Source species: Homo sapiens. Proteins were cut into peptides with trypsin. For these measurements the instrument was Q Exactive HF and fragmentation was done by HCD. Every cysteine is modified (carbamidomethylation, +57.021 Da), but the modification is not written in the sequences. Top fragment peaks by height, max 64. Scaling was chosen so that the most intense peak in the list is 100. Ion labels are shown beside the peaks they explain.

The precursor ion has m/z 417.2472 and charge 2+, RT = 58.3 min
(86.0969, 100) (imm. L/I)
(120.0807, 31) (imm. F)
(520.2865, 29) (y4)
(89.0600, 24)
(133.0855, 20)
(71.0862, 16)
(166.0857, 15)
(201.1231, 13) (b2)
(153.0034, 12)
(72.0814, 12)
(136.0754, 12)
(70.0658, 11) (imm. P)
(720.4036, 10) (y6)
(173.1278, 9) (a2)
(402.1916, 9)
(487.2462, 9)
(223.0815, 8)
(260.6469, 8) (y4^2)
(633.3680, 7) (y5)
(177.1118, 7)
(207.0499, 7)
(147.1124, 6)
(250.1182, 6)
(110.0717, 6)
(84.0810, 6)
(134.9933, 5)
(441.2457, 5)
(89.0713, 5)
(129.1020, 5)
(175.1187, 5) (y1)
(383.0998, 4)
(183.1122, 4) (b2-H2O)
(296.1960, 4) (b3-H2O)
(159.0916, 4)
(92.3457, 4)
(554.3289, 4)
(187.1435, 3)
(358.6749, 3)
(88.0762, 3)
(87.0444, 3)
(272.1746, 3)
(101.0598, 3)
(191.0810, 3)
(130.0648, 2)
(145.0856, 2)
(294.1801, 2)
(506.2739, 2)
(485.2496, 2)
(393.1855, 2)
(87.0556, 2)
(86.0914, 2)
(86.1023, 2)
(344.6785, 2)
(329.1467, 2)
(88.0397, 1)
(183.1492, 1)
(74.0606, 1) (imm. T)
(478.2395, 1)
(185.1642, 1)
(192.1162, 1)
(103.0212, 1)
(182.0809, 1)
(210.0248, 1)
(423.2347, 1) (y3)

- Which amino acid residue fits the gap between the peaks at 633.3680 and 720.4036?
  Delta = 87.0356; match: serine (S) (residue mass 87.0320).

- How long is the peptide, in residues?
  The peptide has 7 residues.

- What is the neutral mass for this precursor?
  With 1.00728 as the proton mass, (m/z − 1.00728) × 2 = 832.480 Da.

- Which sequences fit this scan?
  #1 ISLPTFR 0.98

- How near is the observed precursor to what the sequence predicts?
  By calculation the m/z is 417.2476, which means an error of -1.0 ppm.

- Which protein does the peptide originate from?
  Fibulin-1 (FBLN1, P23142), residues 601 to 607.

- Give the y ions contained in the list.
  y1, y3, y4, y5 and y6.